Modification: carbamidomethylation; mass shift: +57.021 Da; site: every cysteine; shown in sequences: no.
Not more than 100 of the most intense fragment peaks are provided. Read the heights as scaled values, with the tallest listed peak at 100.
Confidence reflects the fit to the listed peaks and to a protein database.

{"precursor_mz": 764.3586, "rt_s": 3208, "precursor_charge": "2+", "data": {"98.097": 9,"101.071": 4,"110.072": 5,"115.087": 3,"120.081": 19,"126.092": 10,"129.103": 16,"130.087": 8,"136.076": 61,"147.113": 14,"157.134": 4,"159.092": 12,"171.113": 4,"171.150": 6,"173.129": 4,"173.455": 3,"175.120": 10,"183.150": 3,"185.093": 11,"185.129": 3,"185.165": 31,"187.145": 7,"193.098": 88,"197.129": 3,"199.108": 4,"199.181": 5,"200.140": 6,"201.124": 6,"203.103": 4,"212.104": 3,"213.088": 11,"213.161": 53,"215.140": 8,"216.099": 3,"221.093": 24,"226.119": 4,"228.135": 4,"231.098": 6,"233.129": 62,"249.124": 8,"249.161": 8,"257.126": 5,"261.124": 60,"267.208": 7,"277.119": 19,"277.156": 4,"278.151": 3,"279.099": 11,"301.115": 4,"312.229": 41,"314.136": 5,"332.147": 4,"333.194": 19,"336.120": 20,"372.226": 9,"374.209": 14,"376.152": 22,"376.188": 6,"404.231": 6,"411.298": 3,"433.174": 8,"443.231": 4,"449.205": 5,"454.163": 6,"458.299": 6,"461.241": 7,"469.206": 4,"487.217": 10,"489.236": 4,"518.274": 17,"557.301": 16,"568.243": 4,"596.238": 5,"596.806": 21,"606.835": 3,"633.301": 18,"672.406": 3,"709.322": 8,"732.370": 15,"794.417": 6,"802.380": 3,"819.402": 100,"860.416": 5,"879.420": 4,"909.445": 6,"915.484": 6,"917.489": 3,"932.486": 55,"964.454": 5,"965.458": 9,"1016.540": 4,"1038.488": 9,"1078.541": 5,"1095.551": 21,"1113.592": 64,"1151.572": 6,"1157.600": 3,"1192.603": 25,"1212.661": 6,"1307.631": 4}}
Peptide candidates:
* GYDPYISVDNAWK (secure)
Modifications: none; Calculated mass: 1526.7042 Da; Share of listed intensity explained: 60%; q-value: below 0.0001; Measured neutral mass: 1526.703 Da; Order taken from the database: G1-Y2
Fragment ions:
| m/z | ion |
|---|---|
| 129.103 | y1-H2O |
| 130.087 | y1-NH3 |
| 136.076 | Imm-Y |
| 147.113 | y1 |
| 159.092 | Imm-W |
| 173.129 | int IS-CO |
| 185.093 | int DP-CO |
| 193.098 | a2 |
| 201.124 | int IS |
| 213.088 | int DP |
| 221.093 | b2 |
| 233.129 | int PY-CO |
| 249.161 | int YI-CO |
| 261.124 | int PY |
| 277.156 | int YI |
| 279.099 | int YD |
| 301.115 | int DNA |
| 333.194 | y2 |
| 336.120 | b3 |
| 374.209 | int PYI |
| 376.152 | int YDP |
| 404.231 | y3 |
| 433.174 | b4 |
| 461.241 | int PYIS |
| 489.236 | int DPYI |
| 518.274 | y4 |
| 568.243 | a5 |
| 596.238 | b5 |
| 596.806 | y10(2+) |
| 633.301 | y5 |
| 709.322 | b6 |
| 732.370 | y6 |
| 802.380 | y7-NH3 |
| 819.402 | y7 |
| 932.486 | y8 |
| 1095.551 | y9 |
| 1192.603 | y10 |
| 1307.631 | y11 |

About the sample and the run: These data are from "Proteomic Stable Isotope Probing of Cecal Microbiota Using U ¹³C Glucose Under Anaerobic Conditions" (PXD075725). The sample: organism: mouse cecal microbiota; treatment: 100% U-13C glucose labelling; medium: deoxygenated M9 medium with 0.3 g/L sodium thioglycolate; setting: anaerobic incubation. Enzyme: trypsin. The instrument was Orbitrap Fusion Lumos, and the fragmentation method was HCD.